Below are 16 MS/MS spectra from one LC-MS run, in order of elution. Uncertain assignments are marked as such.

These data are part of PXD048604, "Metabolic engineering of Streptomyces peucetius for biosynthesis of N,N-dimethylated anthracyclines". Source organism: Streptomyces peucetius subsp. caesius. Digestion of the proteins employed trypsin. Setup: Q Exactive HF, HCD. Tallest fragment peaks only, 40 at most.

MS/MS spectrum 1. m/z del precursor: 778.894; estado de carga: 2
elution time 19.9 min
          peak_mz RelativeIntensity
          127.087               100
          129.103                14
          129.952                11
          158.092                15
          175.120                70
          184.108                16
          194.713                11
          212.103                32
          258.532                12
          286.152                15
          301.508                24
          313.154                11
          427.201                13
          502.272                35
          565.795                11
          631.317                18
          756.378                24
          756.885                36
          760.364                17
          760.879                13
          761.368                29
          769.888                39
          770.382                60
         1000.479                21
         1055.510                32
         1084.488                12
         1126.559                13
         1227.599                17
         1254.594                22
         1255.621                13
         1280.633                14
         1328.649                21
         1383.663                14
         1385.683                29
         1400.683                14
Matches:
1. [+57.0215]-PGTNLTREEAQQR (fair)
Peak labels:
175.120 → y(1)+
502.272 → y(4)+
631.317 → y(5)+
760.364 → y(6)+
565.795 → y(9)++
212.103 → b(2)+
313.154 → b(3)+
427.201 → b(4)+
1055.510 → b(9)+
1126.559 → b(10)+
1254.594 → b(11)+
158.092 → y(1)-NH3+
286.152 → y(2)-NH3+
1000.479 → y(8)-NH3+
1227.599 → y(10)-NH3+
1328.649 → y(11)-NH3+
1385.683 → y(12)-NH3+
127.087 → a(1)+
184.108 → a(2)+
769.888 → parent-H2O++
770.382 → parent-NH3++

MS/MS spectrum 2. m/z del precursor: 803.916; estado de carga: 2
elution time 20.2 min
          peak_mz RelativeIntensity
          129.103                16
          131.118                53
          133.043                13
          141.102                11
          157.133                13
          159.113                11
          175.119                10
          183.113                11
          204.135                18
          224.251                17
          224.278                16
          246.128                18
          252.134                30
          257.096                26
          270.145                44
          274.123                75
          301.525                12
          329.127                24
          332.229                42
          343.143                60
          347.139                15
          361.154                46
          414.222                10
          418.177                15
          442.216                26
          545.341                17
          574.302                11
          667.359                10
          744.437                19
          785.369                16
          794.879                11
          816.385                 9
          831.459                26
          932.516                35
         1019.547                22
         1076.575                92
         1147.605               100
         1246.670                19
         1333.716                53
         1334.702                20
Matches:
1. LC[+57.0215]SVAGSTSAQNVK[+57.0215]K (fair)
2. LC[+57.0215]SVAGSTSAQNVKK[+57.0215] (speculative)
Localization is not certain.
Peak labels (first sequence):
332.229 → y(2)+
545.341 → y(4)+
744.437 → y(6)+
831.459 → y(7)+
932.516 → y(8)+
1019.547 → y(9)+
1076.575 → y(10)+
1147.605 → y(11)+
574.302 → y(11)++
1246.670 → y(12)+
1333.716 → y(13)+
667.359 → y(13)++
274.123 → b(2)+
361.154 → b(3)+
129.103 → y(1)-H2O+
343.143 → b(3)-H2O+
442.216 → b(4)-H2O+
246.128 → a(2)+
329.127 → C[+57.0215]SV-H2O internal
347.139 → C[+57.0215]SV internal
418.177 → C[+57.0215]SVA internal
133.043 → C(cam) immonium

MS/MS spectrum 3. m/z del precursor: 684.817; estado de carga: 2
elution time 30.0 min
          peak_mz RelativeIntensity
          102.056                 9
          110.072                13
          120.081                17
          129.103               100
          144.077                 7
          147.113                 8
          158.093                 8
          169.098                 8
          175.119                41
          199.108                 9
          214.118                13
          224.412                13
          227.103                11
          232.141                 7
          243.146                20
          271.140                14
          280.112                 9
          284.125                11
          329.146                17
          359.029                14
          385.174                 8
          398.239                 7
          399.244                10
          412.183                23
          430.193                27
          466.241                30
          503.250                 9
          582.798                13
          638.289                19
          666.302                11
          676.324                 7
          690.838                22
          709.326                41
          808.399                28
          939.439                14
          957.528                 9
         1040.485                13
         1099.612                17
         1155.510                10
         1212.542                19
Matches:
1. [+57.0215]-VGDTMVAGDAYGR (good)
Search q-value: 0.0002; Protein: Translation initiation factor IF-2 (infB, A0ABY6IDD9)
Peak labels:
175.119 → y(1)+
232.141 → y(2)+
466.241 → y(4)+
638.289 → y(6)+
709.326 → y(7)+
808.399 → y(8)+
939.439 → y(9)+
1040.485 → y(10)+
1155.510 → y(11)+
1212.542 → y(12)+
214.118 → b(2)+
329.146 → b(3)+
430.193 → b(4)+
158.093 → y(1)-NH3+
412.183 → b(4)-H2O+
129.103 → a(1)+

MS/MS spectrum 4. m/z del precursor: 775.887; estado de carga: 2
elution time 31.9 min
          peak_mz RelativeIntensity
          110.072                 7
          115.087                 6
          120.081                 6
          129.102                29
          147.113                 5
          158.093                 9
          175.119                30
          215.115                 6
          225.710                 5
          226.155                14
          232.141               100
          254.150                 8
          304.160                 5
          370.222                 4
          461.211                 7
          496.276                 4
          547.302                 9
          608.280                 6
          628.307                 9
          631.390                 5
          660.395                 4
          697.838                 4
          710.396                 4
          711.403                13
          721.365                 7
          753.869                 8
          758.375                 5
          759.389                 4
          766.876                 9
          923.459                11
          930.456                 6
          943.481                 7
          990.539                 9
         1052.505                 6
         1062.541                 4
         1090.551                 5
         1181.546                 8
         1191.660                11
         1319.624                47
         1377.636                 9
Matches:
1. [+57.0215]-VGREETTIFGGDGR (fair)
Peak labels:
175.119 → y(1)+
232.141 → y(2)+
461.211 → y(5)+
608.280 → y(6)+
721.365 → y(7)+
923.459 → y(9)+
1052.505 → y(10)+
1181.546 → y(11)+
697.838 → y(13)++
370.222 → b(3)+
628.307 → b(5)+
943.481 → b(8)+
1090.551 → b(9)+
1319.624 → b(12)+
158.093 → y(1)-NH3+
215.115 → y(2)-NH3+
1377.636 → y(13)-NH3+
129.102 → a(1)+
766.876 → parent-H2O++
120.081 → F immonium

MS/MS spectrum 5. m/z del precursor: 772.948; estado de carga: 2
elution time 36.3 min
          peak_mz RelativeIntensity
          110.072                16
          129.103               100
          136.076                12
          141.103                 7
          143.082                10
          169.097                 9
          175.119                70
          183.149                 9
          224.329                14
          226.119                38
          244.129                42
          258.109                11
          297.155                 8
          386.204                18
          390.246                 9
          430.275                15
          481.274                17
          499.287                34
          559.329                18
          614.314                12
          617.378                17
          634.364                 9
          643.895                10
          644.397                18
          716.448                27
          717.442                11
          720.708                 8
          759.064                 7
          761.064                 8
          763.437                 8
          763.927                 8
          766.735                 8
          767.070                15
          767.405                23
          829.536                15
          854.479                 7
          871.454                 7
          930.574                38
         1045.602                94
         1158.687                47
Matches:
1. AADKIDTIVNLSKR as its M+1 isotope (firm)
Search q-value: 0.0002; Protein: Glycine--tRNA ligase (glyQS, A0ABY6I847)
Peak labels:
175.119 → y(1)+
390.246 → y(3)+
617.378 → y(5)+
716.448 → y(6)+
930.574 → y(8)+
1045.602 → y(9)+
1158.687 → y(10)+
643.895 → y(11)++
143.082 → b(2)+
258.109 → b(3)+
386.204 → b(4)+
499.287 → b(5)+
614.314 → b(6)+
481.274 → b(5)-H2O+
763.437 → parent-H2O++
763.927 → parent-NH3++
244.129 → DK internal
644.397 → y(11)++ iso1

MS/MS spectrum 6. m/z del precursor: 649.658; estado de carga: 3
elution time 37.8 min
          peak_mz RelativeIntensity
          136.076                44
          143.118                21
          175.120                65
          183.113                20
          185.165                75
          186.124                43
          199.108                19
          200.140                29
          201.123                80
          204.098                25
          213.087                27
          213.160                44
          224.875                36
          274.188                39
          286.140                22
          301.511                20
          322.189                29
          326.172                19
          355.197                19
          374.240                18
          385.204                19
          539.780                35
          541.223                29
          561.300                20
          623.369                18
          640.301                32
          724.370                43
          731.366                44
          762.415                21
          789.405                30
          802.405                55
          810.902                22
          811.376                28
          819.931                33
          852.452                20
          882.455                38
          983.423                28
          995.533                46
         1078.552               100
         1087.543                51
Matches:
1. DLPN[+0.9840]GAAEVPEKYTGEVR as its M+1 isotope (good)
Peak labels:
175.120 → y(1)+
274.188 → y(2)+
561.300 → y(5)+
724.370 → y(6)+
852.452 → y(7)+
1078.552 → y(9)+
539.780 → y(9)++
810.902 → y(15)++
326.172 → b(3)+
640.301 → b(7)+
201.123 → a(2)+
286.140 → GEV internal
355.197 → PEK internal
541.223 → PN[+0.9840]GAAE internal
136.076 → Y immonium

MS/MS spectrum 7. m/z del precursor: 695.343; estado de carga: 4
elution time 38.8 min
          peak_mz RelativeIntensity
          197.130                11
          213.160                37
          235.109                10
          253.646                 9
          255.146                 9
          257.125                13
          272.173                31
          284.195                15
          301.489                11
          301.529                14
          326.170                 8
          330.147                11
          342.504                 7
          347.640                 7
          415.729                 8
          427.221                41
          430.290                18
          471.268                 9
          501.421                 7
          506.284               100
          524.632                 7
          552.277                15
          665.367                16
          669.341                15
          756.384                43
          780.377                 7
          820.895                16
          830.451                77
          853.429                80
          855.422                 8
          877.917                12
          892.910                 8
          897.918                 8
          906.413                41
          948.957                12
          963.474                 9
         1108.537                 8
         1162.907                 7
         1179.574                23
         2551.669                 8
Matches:
1. LTEAHLDN[+0.9840]FRQEAGGNGLPSYPHPR as its M+1 isotope (tentative)
2. LTEAHLDNFRQEAGGN[+0.9840]GLPSYPHPR as its M+1 isotope (speculative)
3. LTEAHLDNFRQ[+0.9840]EAGGNGLPSYPHPR as its M+1 isotope (speculative)
Protein: Pyruvate dehydrogenase E1 component (aceE, A0ABY6I4F2)
Peak labels (first sequence):
272.173 → y(2)+
506.284 → y(4)+
253.646 → y(4)++
669.341 → y(5)+
756.384 → y(6)+
853.429 → y(7)+
427.221 → y(7)++
552.277 → b(5)+
665.367 → b(6)+
780.377 → b(7)+
820.895 → b(15)++
877.917 → b(16)++
906.413 → b(17)++
255.146 → y(2)-NH3+
197.130 → b(2)-H2O+
326.170 → b(3)-H2O+
897.918 → b(17)-NH3++

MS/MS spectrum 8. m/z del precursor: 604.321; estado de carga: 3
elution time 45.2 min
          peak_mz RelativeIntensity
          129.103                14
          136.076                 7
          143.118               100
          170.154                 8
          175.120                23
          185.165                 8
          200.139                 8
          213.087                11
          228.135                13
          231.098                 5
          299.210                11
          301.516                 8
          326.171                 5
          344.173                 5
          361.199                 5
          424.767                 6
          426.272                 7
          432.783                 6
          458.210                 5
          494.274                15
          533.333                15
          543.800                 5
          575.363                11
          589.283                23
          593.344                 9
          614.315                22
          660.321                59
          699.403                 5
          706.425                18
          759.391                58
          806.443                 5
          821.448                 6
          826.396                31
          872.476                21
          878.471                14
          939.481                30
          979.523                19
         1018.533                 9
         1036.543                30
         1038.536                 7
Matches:
1. [+57.0215]-LKEADPDIIVANNWR (tentative)
2. LK[+57.0215]EADPDIIVANNWR (speculative)
Localization is not certain.
Peak labels (first sequence):
175.120 → y(1)+
361.199 → y(2)+
589.283 → y(4)+
660.321 → y(5)+
759.391 → y(6)+
872.476 → y(7)+
299.210 → b(2)+
614.315 → b(5)+
826.396 → b(7)+
939.481 → b(8)+
344.173 → y(2)-NH3+
143.118 → a(1)+
213.087 → DP internal
326.171 → PDI internal

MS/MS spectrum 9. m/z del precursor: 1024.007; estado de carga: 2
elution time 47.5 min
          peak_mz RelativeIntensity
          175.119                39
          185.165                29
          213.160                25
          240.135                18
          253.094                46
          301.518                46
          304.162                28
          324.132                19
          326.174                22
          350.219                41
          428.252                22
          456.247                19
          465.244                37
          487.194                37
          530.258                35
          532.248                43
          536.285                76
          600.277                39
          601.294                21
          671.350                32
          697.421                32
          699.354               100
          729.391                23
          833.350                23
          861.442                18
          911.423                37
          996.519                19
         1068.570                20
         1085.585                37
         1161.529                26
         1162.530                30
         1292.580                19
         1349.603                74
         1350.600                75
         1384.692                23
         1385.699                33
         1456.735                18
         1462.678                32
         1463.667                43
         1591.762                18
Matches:
1. GVLGEKLGMTQVWDENNR as its M+1 isotope (good)
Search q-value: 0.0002; Protein: Large ribosomal subunit protein uL3 (rplC, A0ABY6IA71)
Peak labels:
175.119 → y(1)+
532.248 → y(4)+
833.350 → y(6)+
1161.529 → y(9)+
1292.580 → y(10)+
1349.603 → y(11)+
1462.678 → y(12)+
456.247 → b(5)+
697.421 → b(7)+
428.252 → a(5)+
1162.530 → y(9)+ iso1
1350.600 → y(11)+ iso1

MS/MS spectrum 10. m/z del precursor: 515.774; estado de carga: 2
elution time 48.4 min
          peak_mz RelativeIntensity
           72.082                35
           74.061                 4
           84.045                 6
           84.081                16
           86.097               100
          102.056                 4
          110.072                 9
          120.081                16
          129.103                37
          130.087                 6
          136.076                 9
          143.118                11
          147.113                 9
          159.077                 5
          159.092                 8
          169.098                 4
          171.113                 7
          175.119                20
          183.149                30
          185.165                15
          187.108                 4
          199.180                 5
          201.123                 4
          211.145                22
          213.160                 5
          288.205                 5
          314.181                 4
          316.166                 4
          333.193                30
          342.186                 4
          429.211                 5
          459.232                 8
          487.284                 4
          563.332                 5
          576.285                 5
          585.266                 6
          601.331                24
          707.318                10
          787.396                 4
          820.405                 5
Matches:
1. IPLMAGN[+0.9840]WK (good)
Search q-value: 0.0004
Peak labels:
147.113 → y(1)+
333.193 → y(2)+
576.285 → y(5)+
707.318 → y(6)+
820.405 → y(7)+
459.232 → y(8)++
211.145 → b(2)+
129.103 → y(1)-H2O+
130.087 → y(1)-NH3+
316.166 → y(2)-NH3+
183.149 → a(2)+
342.186 → PLM internal
84.081 → K-NH3 immonium
86.097 → L/I immonium
159.092 → W immonium

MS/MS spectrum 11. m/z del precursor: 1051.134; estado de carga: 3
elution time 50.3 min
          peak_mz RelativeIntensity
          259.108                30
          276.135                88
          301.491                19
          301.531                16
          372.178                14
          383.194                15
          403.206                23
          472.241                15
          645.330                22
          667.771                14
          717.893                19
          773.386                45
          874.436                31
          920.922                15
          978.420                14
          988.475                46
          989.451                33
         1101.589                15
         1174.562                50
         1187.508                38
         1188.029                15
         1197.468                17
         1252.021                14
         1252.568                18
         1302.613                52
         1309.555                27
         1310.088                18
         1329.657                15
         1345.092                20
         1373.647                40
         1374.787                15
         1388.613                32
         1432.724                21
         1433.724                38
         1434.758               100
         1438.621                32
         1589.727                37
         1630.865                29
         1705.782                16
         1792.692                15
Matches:
1. FQTSANESFYHIDSEAGAWNTGAIENNR, carrying a sodium ion in place of a proton (+21.982 Da) at an undetermined site (speculative)
2. FQTSANESFYHIDSEAGAWNTGALENNR with a sodium ion in place of a proton (+21.982 Da) (unlocalised) (speculative)
Leucine and isoleucine cannot be told apart here.
Peak labels (first sequence):
403.206 → y(3)+
645.330 → y(5)+
773.386 → y(7)+
874.436 → y(8)+
988.475 → y(9)+
1174.562 → y(10)+
1302.613 → y(12)+
1373.647 → y(13)+
1589.727 → y(15)+
1438.621 → y(26)++
276.135 → b(2)+
1197.468 → b(10)+
667.771 → b(11)++
259.108 → b(2)-NH3+

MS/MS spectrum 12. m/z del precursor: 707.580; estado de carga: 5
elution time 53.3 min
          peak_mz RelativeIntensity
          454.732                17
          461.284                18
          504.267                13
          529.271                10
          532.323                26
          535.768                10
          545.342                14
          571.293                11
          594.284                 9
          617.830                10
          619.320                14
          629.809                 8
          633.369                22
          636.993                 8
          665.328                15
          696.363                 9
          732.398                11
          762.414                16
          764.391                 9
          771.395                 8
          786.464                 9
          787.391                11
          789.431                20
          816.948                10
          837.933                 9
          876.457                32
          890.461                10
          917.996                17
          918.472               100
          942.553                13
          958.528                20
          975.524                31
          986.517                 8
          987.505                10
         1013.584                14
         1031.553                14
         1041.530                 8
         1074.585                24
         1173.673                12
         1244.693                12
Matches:
1. GYRIELGEISTALSAHPDVAHAAVVVNETAGTKR as its M+1 isotope (good)
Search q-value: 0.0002
Peak labels:
461.284 → y(4)+
532.323 → y(5)+
633.369 → y(6)+
762.414 → y(7)+
876.457 → y(8)+
975.524 → y(9)+
1074.585 → y(10)+
1173.673 → y(11)+
1244.693 → y(12)+
917.996 → y(18)++
986.517 → y(19)++
619.320 → b(5)+
732.398 → b(6)+
789.431 → b(7)+
918.472 → b(8)+
1031.553 → b(9)+

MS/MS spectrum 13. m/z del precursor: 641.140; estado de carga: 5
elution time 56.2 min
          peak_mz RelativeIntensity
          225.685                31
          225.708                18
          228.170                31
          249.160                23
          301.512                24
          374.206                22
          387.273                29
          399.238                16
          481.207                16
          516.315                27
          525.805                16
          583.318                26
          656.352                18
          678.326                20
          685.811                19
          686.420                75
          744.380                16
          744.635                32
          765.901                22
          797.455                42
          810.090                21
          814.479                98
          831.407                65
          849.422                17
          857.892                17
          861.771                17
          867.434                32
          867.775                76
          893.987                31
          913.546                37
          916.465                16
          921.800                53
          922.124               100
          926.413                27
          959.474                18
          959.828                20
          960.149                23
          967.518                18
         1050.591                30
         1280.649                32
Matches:
1. KVPLYGDGGNVRDWLHIDDHVQGIELVR as its M+1 isotope (firm)
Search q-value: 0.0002; Protein: dTDP-glucose 4,6-dehydratase (rfbB, A0ABY6I541)
Peak labels:
387.273 → y(3)+
516.315 → y(4)+
686.420 → y(6)+
814.479 → y(7)+
913.546 → y(8)+
1050.591 → y(9)+
525.805 → y(9)++
583.318 → y(10)++
1280.649 → y(11)+
765.901 → y(13)++
810.090 → y(21)+++
867.434 → y(23)+++
921.800 → y(24)+++
959.474 → y(25)+++
228.170 → b(2)+
797.455 → y(7)-NH3+
374.206 → PLY internal
481.207 → HIDD internal
867.775 → y(23)+++ iso1

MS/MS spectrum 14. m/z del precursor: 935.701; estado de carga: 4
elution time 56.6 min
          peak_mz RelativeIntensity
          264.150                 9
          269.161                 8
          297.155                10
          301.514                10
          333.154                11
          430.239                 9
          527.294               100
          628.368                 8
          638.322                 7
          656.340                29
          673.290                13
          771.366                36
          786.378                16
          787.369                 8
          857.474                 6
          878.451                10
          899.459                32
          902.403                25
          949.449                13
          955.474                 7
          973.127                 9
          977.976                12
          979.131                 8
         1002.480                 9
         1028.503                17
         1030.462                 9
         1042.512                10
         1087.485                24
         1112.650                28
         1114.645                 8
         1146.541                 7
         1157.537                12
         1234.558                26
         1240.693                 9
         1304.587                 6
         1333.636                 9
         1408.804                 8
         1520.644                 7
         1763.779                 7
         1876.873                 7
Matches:
1. TREGNDLIEEM[+15.9949]SESGVIDKTALVFGQMDEPPGTR as its M+2 isotope (firm)
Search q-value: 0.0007; Protein: ATP synthase subunit beta (atpD, A0ABY6IBQ4)
Peak labels:
430.239 → y(4)+
527.294 → y(5)+
264.150 → y(5)++
656.340 → y(6)+
771.366 → y(7)+
902.403 → y(8)+
1030.462 → y(9)+
1087.485 → y(10)+
1234.558 → y(11)+
1333.636 → y(12)+
673.290 → b(6)+
786.378 → b(7)+
899.459 → b(8)+
1028.503 → b(9)+
1157.537 → b(10)+
1304.587 → b(11)+
1520.644 → b(13)+
1763.779 → b(16)+
1876.873 → b(17)+
1146.541 → b(21)++
638.322 → y(6)-H2O+
333.154 → FGQ internal

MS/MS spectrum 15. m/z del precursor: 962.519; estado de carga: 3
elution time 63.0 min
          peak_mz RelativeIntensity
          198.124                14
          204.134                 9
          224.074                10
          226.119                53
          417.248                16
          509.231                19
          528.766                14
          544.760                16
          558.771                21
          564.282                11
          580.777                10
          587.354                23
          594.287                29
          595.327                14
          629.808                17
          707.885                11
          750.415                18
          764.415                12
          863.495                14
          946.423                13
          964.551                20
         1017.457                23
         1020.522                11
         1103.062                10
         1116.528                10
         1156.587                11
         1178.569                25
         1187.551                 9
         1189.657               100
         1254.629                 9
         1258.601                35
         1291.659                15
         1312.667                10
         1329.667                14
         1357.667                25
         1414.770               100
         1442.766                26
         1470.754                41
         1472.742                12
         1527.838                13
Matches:
1. MRDQLGGGMAVAAVLPQPQTLYGLGGVGK as its M+1 isotope (firm)
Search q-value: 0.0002
Peak labels:
204.134 → y(2)+
417.248 → y(5)+
587.354 → y(7)+
750.415 → y(8)+
863.495 → y(9)+
964.551 → y(10)+
1189.657 → y(12)+
595.327 → y(12)++
1414.770 → y(14)+
707.885 → y(14)++
1527.838 → y(15)+
946.423 → b(9)+
1017.457 → b(10)+
509.231 → b(10)++
1116.528 → b(11)+
558.771 → b(11)++
1187.551 → b(12)+
594.287 → b(12)++
1258.601 → b(13)+
629.808 → b(13)++
1357.667 → b(14)+
1470.754 → b(15)+
1291.659 → b(26)++
1254.629 → b(25)-NH3++
1329.667 → a(14)+
1442.766 → parent++
198.124 → PQ-CO internal
226.119 → PQ internal

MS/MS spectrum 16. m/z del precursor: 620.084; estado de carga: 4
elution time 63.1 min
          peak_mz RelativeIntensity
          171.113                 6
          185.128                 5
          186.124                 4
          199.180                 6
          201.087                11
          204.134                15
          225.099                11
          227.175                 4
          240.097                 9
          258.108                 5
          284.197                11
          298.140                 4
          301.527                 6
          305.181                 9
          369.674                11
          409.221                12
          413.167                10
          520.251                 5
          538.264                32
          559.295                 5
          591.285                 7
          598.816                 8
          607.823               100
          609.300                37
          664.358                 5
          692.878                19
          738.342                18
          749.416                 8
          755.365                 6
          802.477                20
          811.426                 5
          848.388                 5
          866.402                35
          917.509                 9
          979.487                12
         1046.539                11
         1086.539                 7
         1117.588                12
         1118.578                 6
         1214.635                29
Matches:
1. HSLAEAEQLLGLPAEDVRELTGK as its M+1 isotope (firm)
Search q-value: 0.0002
Peak labels:
204.134 → y(2)+
305.181 → y(3)+
802.477 → y(7)+
917.509 → y(8)+
1046.539 → y(9)+
1117.588 → y(10)+
559.295 → y(10)++
1214.635 → y(11)+
607.823 → y(11)++
664.358 → y(12)++
692.878 → y(13)++
749.416 → y(14)++
225.099 → b(2)+
409.221 → b(4)+
538.264 → b(5)+
609.300 → b(6)+
738.342 → b(7)+
369.674 → b(7)++
866.402 → b(8)+
979.487 → b(9)+
186.124 → y(2)-H2O+
598.816 → y(11)-H2O++
520.251 → b(5)-H2O+
591.285 → b(6)-H2O+
848.388 → b(8)-H2O+
171.113 → LG internal
185.128 → LA internal
199.180 → LL-CO internal
201.087 → AE internal
227.175 → LL internal
240.097 → EQ-H2O internal
258.108 → EQ internal
284.197 → LLG internal
298.140 → PAE internal
413.167 → PAED internal